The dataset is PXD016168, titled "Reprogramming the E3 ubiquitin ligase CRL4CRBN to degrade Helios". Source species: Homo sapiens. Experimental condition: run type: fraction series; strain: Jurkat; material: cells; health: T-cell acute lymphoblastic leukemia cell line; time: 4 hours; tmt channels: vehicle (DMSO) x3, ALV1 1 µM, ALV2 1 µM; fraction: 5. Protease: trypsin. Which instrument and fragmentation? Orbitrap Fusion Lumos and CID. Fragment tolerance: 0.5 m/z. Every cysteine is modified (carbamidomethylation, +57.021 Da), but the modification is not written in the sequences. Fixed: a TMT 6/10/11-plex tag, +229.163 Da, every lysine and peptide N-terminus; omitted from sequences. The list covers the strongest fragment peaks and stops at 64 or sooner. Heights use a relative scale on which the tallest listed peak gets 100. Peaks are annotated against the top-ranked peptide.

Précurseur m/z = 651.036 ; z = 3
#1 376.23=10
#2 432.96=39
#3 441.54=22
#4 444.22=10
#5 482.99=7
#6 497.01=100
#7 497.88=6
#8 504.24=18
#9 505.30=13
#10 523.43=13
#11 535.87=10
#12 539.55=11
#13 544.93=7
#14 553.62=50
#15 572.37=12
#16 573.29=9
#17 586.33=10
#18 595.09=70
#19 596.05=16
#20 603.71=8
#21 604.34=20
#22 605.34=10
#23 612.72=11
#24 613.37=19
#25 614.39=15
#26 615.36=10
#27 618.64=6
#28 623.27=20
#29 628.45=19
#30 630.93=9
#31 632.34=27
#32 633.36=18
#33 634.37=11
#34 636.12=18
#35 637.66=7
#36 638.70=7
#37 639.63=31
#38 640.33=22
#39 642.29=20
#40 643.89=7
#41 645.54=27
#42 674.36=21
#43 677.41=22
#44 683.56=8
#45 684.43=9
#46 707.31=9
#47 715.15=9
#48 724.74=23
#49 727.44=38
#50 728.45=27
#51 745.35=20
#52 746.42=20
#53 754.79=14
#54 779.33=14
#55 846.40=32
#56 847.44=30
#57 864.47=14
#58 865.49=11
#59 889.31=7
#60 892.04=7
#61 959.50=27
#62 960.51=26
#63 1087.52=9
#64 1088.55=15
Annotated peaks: 497.01: b7++; 595.09: b9-H2O++; 553.62: b8++; 432.96: b6++; 727.44: b5; 846.40: y7; 959.50: y8; 632.34: y5; 745.35: y6; 504.24: y4; 864.47: b6; 612.72: y10++; 444.22: b2; 586.33: a4; 1087.52: y9; 889.31: b14++
Peptide: VDGLLHQLTLQSNQR
How sure: very high, 99%
Modified residues: only the fixed ones; Chemical formula: C81[13C]4H144N25[15N]O26; Calculated monoisotopic mass: 1950.0850 Da; Share of listed intensity explained: 41%; Cleavages seen: 9 of 14; Protein: Puratrophin-1 (PLEKHG4, Q58EX7); Residues whose order the peaks leave open: V1-D2, G3-L5, S12-Q14